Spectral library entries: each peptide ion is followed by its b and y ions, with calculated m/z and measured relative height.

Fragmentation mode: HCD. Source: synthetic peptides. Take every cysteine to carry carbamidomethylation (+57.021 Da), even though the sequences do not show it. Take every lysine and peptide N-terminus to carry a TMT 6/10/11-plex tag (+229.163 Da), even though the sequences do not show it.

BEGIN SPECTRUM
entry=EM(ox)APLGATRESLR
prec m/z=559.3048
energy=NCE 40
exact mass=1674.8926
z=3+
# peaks
175.119 -> I=100 y1
288.203 -> I=6 y2
330.693 -> I=7 y5++
359.213 -> I=31 b1
375.235 -> I=27 y3
381.217 -> I=4 y6++
416.735 -> I=4 y7++
445.246 -> I=6 y8++
501.788 -> I=3 y9++
504.278 -> I=24 y4
506.248 -> I=20 b2
550.315 -> I=43 y10++
577.285 -> I=46 b3
585.833 -> I=40 y11++
659.351 -> I=1 y12++
660.379 -> I=1 y5
694.856 -> I=3 b11++
751.398 -> I=3 b12++
761.426 -> I=4 y6
787.422 -> I=3 b5
832.464 -> I=1 y7
844.444 -> I=4 b6
889.485 -> I=4 y8
1002.569 -> I=3 y9
1099.622 -> I=7 y10
1301.672 -> I=1 b10
END SPECTRUM

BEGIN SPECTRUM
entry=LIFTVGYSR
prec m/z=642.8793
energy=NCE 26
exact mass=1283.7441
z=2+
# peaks
175.119 -> I=47 y1
262.151 -> I=5 y2
343.254 -> I=99 b1
456.338 -> I=64 b2
482.236 -> I=14 y4
581.304 -> I=11 y5
603.407 -> I=23 b3
682.352 -> I=18 y6
704.454 -> I=24 b4
803.523 -> I=38 b5
829.420 -> I=70 y7
860.544 -> I=45 b6
942.504 -> I=100 y8
1023.608 -> I=27 b7
1110.640 -> I=32 b8
END SPECTRUM

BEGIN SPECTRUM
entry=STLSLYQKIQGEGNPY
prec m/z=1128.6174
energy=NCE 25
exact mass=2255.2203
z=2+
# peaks
279.134 -> I=9 y2
317.202 -> I=2 b1
393.177 -> I=1 y3
418.250 -> I=2 b2
531.334 -> I=5 b3
618.366 -> I=4 b4
636.262 -> I=5 y6
690.419 -> I=2 b8++
731.450 -> I=6 b5
746.961 -> I=5 b9++
764.321 -> I=6 y7
810.990 -> I=12 b10++
839.501 -> I=4 b11++
877.405 -> I=2 y8
894.513 -> I=5 b6
904.022 -> I=24 b12++
932.533 -> I=6 b13++
989.554 -> I=100 b14++
1022.572 -> I=4 b7
1038.080 -> I=5 b15++
1234.663 -> I=4 y9
1362.721 -> I=4 y10
1379.830 -> I=4 b8
1492.914 -> I=6 b9
1525.785 -> I=3 y11
1620.973 -> I=4 b10
1725.901 -> I=1 y13
END SPECTRUM

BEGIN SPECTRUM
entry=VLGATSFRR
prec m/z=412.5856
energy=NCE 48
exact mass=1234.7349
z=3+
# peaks
166.114 -> I=1 y2++
175.119 -> I=96 y1
239.648 -> I=2 y3++
283.164 -> I=3 y4++
329.239 -> I=100 b1
331.220 -> I=1 y2
333.688 -> I=2 y5++
369.206 -> I=2 y6++
397.717 -> I=3 y7++
442.323 -> I=35 b2
454.259 -> I=3 y8++
499.344 -> I=51 b3
565.320 -> I=2 y4
570.381 -> I=7 b4
794.427 -> I=1 y7
END SPECTRUM

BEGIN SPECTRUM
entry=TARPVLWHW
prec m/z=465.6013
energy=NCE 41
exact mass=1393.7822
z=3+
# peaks
205.097 -> I=31 y1
279.682 -> I=53 b3++
328.208 -> I=13 b4++
331.218 -> I=58 b1
342.156 -> I=51 y2
377.742 -> I=91 b5++
402.255 -> I=60 b2
419.224 -> I=4 y6++
434.284 -> I=100 b6++
527.324 -> I=29 b7++
558.356 -> I=29 b3
595.853 -> I=4 b8++
655.409 -> I=9 b4
754.477 -> I=36 b5
867.561 -> I=62 b6
1053.641 -> I=16 b7
END SPECTRUM

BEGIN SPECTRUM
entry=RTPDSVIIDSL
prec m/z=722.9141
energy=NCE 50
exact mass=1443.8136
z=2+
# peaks
132.102 -> I=34 y1
219.134 -> I=24 y2
386.271 -> I=39 b1
393.719 -> I=100 b5++
443.253 -> I=18 b6++
487.319 -> I=8 b2
499.795 -> I=5 b7++
584.372 -> I=5 b3
657.367 -> I=3 b10++
699.399 -> I=84 b4
786.431 -> I=42 b5
885.499 -> I=21 b6
998.583 -> I=3 b7
END SPECTRUM

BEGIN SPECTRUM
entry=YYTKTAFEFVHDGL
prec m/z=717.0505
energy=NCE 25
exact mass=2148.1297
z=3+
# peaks
304.150 -> I=3 y3
441.209 -> I=40 y4
540.278 -> I=5 y5
558.329 -> I=9 b5++
593.847 -> I=8 b6++
667.381 -> I=7 b7++
687.346 -> I=4 y6
731.903 -> I=31 b8++
805.437 -> I=45 b9++
854.971 -> I=100 b10++
923.501 -> I=9 b11++
END SPECTRUM

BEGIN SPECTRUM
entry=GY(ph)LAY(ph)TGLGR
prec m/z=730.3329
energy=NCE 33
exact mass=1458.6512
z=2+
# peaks
175.119 -> I=87 y1
232.140 -> I=100 y2
287.192 -> I=29 b1
345.224 -> I=23 y3
402.246 -> I=57 y4
503.294 -> I=56 y5
530.221 -> I=41 b2
643.305 -> I=35 b3
714.343 -> I=51 b4
746.323 -> I=25 y6
817.360 -> I=18 y7
930.444 -> I=28 y8
957.372 -> I=43 b5
1058.420 -> I=12 b6
1115.441 -> I=29 b7
1228.525 -> I=25 b8
1285.547 -> I=30 b9
END SPECTRUM

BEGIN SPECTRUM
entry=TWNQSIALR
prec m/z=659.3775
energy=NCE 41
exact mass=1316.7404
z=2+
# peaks
175.119 -> I=100 y1
288.203 -> I=7 y2
331.218 -> I=30 b1
359.240 -> I=13 y3
517.297 -> I=15 b2
559.356 -> I=11 y5
631.340 -> I=27 b3
687.415 -> I=12 y6
759.399 -> I=27 b4
801.458 -> I=15 y7
846.431 -> I=47 b5
959.515 -> I=13 b6
987.537 -> I=24 y8
1030.552 -> I=11 b7
1143.636 -> I=7 b8
END SPECTRUM